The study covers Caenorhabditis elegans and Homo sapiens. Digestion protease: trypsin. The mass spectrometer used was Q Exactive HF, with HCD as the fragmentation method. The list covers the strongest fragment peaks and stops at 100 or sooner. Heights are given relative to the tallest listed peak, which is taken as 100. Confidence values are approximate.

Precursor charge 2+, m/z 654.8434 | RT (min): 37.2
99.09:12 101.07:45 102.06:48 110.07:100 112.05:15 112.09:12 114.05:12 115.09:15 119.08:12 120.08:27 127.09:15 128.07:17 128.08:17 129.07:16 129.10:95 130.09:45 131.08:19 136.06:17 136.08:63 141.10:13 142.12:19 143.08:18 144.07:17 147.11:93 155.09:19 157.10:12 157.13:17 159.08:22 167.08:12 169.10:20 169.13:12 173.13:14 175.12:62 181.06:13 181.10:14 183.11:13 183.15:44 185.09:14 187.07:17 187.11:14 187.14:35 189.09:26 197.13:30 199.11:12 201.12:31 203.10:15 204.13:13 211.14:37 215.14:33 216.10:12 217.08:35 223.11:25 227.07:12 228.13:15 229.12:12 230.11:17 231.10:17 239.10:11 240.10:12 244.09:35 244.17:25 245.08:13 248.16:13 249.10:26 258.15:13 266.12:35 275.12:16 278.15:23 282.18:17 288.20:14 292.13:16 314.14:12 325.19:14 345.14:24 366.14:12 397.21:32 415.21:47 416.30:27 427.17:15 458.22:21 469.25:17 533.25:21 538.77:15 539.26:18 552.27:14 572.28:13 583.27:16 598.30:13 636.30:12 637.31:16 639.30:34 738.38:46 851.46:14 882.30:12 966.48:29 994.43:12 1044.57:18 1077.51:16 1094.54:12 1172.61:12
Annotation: 147.11 = y1 +K; 278.15 = y2 +M; 415.21 = y3 +H; 552.27 = y4 +H; 639.30 = y5 +S; 738.38 = y6 +V; 851.46 = y7 +I; 966.48 = y8 +D; 1094.54 = y9 +Q; 598.30 = y10^2+ +T; 215.14 = b2 +LT; 458.22 = b4 +QD; 129.10 = y1-18; 130.09 = y1-17; 1077.51 = y9-17; 538.77 = y9-18^2+; 539.26 = y9-17^2+; 197.13 = b2-18; 325.19 = b3-18; 187.14 = a2; 345.14 = internal-TQD; 101.07 = imm Q; 110.07 = imm H
Putative peptide: LTQDIVSHHMK
Match confidence: very high, 99%
Chemical formula: C56H93N17O17S | Calculated mass: 1307.6656 Da | Error: +5.1 ppm | Explained intensity: 36% | Bond coverage: 10 of 10 | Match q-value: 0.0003